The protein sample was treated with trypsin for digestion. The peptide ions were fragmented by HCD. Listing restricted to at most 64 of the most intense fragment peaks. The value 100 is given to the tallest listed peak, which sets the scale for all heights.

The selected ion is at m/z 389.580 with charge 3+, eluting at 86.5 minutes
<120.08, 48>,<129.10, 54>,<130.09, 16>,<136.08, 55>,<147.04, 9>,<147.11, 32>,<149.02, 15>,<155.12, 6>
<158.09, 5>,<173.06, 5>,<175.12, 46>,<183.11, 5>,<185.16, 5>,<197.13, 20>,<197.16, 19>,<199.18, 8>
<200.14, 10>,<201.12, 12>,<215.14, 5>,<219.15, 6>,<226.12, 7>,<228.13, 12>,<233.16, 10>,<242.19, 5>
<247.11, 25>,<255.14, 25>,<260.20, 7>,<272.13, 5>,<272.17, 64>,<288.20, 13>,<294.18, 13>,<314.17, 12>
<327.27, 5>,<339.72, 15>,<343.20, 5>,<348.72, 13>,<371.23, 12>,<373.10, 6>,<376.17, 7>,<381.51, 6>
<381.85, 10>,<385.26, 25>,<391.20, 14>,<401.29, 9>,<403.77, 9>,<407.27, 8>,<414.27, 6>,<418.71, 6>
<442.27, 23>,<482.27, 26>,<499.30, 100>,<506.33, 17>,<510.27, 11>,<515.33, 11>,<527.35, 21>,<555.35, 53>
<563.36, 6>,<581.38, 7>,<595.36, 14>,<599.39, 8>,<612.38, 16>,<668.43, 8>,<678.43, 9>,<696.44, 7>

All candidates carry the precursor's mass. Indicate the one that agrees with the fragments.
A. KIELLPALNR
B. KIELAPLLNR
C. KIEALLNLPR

Answer: C

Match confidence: firm, 99%
Marked peaks:
y1+: 175.12
y2+: 272.17
y3+: 385.26
y4+: 499.30
y5+: 612.38
b2+: 242.19
b3+: 371.23
b4+: 442.27
b5+: 555.35
b6+: 668.43
y1-NH3+: 158.09
y2-NH3+: 255.14
y4-NH3+: 482.27
y5-NH3+: 595.36
a4+: 414.27
a5+: 527.35
int. IEA: 314.17